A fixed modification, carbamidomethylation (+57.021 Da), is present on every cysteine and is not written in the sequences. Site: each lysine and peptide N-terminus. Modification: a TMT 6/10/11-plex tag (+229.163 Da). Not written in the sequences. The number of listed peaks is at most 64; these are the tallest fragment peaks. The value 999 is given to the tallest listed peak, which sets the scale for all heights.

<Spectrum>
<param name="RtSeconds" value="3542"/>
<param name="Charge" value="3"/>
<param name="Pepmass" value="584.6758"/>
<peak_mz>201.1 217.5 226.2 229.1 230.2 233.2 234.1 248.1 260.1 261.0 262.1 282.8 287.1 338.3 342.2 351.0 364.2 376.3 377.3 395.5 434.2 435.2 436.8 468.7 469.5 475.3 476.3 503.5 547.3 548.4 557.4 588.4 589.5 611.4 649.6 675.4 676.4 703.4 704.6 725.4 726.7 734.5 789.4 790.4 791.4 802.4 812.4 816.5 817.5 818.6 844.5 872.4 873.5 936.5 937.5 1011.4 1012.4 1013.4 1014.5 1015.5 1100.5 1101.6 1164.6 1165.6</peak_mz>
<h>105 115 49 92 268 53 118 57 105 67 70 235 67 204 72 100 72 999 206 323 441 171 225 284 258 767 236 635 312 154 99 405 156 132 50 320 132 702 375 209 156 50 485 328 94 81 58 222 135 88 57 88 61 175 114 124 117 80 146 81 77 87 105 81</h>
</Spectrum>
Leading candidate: GM(ox)LQNFLDLVK
Assignment confidence: confident
Elemental formula: C74[13C]8H136N16[15N]2O21S | Calculated monoisotopic mass: 1751.0057 Da | Explained intensity: 56% | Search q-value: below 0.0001 | Source protein: Trehalase (Treh, Q9JLT2) | Position in protein: 192-202 | Measured neutral mass: 1751.006 Da | Residues the ladder does not order: none
Annotation: 287.1 b1; 338.3 b4^2; 376.3 y1; 377.3 y1 M+1; 395.5 b5^2; 434.2 b2; 435.2 b2 M+1; 468.7 b6^2; 475.3 y2; 476.3 y2 M+1; 547.3 b3; 588.4 y3; 589.5 y3 M+1; 675.4 b4; 676.4 b4 M+1; 703.4 y4; 789.4 b5; 816.5 y5; 817.5 y5 M+1; 936.5 b6; 937.5 b6 M+1; 1164.6 b8; 1165.6 b8 M+1

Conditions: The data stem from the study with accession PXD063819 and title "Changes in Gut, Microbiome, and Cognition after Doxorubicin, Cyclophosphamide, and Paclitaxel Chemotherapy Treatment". This one is from Mus musculus. Proteins were subjected to digestion with trypsin. Spectra from Orbitrap Eclipse. Fragment masses are of low resolution, good to about 0.5 m/z.